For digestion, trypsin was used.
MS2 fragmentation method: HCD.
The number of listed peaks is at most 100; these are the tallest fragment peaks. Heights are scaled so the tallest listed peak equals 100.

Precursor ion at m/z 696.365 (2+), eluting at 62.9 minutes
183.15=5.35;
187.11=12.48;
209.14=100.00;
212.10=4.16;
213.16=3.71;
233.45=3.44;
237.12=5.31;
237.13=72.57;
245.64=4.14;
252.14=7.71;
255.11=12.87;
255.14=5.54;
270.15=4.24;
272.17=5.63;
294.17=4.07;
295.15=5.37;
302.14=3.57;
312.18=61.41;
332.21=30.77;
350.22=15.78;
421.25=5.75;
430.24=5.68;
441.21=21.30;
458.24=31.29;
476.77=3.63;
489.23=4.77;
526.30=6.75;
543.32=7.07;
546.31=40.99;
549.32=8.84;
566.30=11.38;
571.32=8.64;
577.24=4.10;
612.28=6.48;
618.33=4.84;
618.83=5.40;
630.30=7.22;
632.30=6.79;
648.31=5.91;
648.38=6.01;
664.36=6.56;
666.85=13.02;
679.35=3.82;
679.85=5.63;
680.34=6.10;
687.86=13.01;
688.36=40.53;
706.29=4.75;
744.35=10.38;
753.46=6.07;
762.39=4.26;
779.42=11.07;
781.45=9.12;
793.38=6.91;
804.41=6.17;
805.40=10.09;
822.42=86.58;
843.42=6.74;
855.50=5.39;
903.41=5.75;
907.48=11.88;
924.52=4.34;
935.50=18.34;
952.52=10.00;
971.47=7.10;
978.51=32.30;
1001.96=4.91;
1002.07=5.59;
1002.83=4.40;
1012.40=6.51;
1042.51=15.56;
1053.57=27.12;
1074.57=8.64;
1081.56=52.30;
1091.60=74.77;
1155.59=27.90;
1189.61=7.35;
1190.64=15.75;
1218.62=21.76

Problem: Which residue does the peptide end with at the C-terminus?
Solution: Arginine (R).

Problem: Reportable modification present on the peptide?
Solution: Yes, this peptide has oxidation on M10.

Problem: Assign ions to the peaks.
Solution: 209.14 (a2), 1091.60 (y10-64), 237.13 (b2), 978.51 (y9-64), 332.21 (b3-18), 1155.59 (y10), 350.22 (b3), 1042.51 (y9), 907.48 (y8-64), 566.30 (y5-64), 779.42 (y7-64), 744.35 (y6), 549.32 (b5), 630.30 (y5), 971.47 (y8), 843.42 (y7), 680.34 (y6-64), 648.38 (b6), 421.25 (b4), 430.24 (b8(2+)), 272.17 (y2), 255.14 (y2-17)

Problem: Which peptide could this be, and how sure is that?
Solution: HVIAQVNPNM(ox)PR - 99%

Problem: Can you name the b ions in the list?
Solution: b2, b3, b4, b5, b6 and b8.

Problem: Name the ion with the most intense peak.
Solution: The peak at m/z 209.14 is a2: the first 2 residues (HV), charge 1+, minus CO.

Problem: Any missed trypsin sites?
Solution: None.

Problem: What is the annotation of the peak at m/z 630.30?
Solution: That peak, m/z 630.30, is y5: the last 5 residues (PNMPR), charge 1+.